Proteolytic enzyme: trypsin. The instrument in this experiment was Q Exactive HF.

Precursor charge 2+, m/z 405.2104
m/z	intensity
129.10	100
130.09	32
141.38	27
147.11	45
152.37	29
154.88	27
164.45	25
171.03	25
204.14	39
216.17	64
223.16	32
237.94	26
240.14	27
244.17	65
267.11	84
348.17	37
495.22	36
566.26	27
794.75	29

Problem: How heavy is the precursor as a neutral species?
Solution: Mass (neutral) 808.406 Da, computed as (m/z − 1.00728) × 2.

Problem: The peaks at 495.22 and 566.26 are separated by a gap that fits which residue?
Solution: Between the peaks lies a gap of 71.04, matching alanine (A), for which the residue mass is 71.04.

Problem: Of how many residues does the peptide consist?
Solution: 7 residues long.

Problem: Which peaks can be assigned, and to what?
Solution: 129.10 is y(1)-18 | 267.11 is b(2) | 244.17 is y(2) | 147.11 is y(1) | 348.17 is b(3)-18 | 495.22 is b(4) | 130.09 is y(1)-17 | 566.26 is b(5)

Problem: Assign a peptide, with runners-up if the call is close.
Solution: HEVEAPK - very high, 99%

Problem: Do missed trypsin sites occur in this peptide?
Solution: No missed cleavages.

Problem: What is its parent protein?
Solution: GPI anchored protein, putative (NFIA_106410, A1CX01, Neosartorya fischeri), residues 780 to 786.

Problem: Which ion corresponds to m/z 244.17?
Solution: Ion y(2) is the peak at m/z 244.17: the last 2 residues (PK), charge 1+.